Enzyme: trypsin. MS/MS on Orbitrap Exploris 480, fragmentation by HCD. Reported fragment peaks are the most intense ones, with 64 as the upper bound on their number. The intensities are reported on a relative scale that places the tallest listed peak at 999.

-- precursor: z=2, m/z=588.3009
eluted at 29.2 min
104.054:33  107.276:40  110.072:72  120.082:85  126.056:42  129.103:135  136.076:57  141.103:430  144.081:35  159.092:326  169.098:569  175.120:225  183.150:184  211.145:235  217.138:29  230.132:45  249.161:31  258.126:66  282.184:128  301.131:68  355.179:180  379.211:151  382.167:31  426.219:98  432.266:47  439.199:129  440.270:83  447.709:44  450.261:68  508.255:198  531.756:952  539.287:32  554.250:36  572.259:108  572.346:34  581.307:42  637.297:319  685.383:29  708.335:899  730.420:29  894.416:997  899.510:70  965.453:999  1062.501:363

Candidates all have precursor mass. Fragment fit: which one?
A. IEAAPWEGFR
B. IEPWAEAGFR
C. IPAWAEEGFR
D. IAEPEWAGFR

(C)
Matched ions (b and y): 5 for A, 4 for B, 12 for C and 4 for D.

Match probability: 0.99
Annotation:
m/z 175.120: y1
m/z 379.211: y3
m/z 508.255: y4
m/z 637.297: y5
m/z 708.335: y6
m/z 894.416: y7
m/z 447.709: y7++
m/z 965.453: y8
m/z 1062.501: y9
m/z 531.756: y9++
m/z 211.145: b2
m/z 282.184: b3
m/z 439.199: y7-NH3++
m/z 183.150: a2
m/z 141.103: internal PA-CO
m/z 169.098: internal PA
m/z 230.132: internal AW-CO
m/z 258.126: internal AW
m/z 355.179: internal PAW
m/z 426.219: internal PAWA
m/z 120.082: imm(F)
m/z 159.092: imm(W)